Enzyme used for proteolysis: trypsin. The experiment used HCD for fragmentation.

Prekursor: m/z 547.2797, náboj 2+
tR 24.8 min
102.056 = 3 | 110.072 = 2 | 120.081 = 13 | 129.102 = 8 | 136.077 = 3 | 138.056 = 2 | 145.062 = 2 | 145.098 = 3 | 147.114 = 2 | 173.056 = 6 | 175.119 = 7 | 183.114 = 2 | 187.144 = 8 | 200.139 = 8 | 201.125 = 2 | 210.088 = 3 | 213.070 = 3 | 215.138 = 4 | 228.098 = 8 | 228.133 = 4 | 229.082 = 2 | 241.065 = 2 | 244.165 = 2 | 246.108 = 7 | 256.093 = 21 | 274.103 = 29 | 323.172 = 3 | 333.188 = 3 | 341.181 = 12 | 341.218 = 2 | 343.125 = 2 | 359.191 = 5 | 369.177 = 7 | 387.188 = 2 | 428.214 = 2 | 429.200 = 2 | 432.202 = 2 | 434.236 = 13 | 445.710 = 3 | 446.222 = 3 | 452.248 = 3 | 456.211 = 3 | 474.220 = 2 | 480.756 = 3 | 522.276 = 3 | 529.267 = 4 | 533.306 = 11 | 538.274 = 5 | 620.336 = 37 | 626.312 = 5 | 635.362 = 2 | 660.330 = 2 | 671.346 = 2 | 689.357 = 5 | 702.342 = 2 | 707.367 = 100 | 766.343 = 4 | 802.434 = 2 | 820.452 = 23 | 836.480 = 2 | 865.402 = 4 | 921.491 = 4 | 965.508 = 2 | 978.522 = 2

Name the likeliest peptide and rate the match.
N(+0.98)GTLSSVTSAR (0.99)

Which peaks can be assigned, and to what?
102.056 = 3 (n/a) | 110.072 = 2 (n/a) | 120.081 = 13 (n/a) | 129.102 = 8 (n/a) | 136.077 = 3 (n/a) | 138.056 = 2 (n/a) | 145.062 = 2 (a2) | 145.098 = 3 (n/a) | 147.114 = 2 (n/a) | 173.056 = 6 (b2) | 175.119 = 7 (y1) | 183.114 = 2 (int. LS-18) | 187.144 = 8 (int. TL-28) | 200.139 = 8 (n/a) | 201.125 = 2 (int. LS) | 210.088 = 3 (n/a) | 213.070 = 3 (n/a) | 215.138 = 4 (int. TL) | 228.098 = 8 (n/a) | 228.133 = 4 (n/a) | 229.082 = 2 (n/a) | 241.065 = 2 (n/a) | 244.165 = 2 (n/a) | 246.108 = 7 (a3) | 256.093 = 21 (b3-18) | 274.103 = 29 (b3) | 323.172 = 3 (n/a) | 333.188 = 3 (y3) | 341.181 = 12 (n/a) | 341.218 = 2 (n/a) | 343.125 = 2 (n/a) | 359.191 = 5 (a4) | 369.177 = 7 (b4-18) | 387.188 = 2 (b4) | 428.214 = 2 (n/a) | 429.200 = 2 (n/a) | 432.202 = 2 (n/a) | 434.236 = 13 (y4) | 445.710 = 3 (n/a) | 446.222 = 3 (a5) | 452.248 = 3 (y9-18(2+)) | 456.211 = 3 (b5-18) | 474.220 = 2 (b5) | 480.756 = 3 (y10-18(2+)) | 522.276 = 3 (n/a) | 529.267 = 4 (n/a) | 533.306 = 11 (y5) | 538.274 = 5 (p-18(2+)) | 620.336 = 37 (y6) | 626.312 = 5 (n/a) | 635.362 = 2 (n/a) | 660.330 = 2 (n/a) | 671.346 = 2 (n/a) | 689.357 = 5 (y7-18) | 702.342 = 2 (n/a) | 707.367 = 100 (y7) | 766.343 = 4 (n/a) | 802.434 = 2 (y8-18) | 820.452 = 23 (y8) | 836.480 = 2 (n/a) | 865.402 = 4 (n/a) | 921.491 = 4 (n/a) | 965.508 = 2 (n/a) | 978.522 = 2 (y10)

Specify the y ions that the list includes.
y1, y3, y4, y5, y6, y7, y8 and y10.

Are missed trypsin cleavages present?
Zero.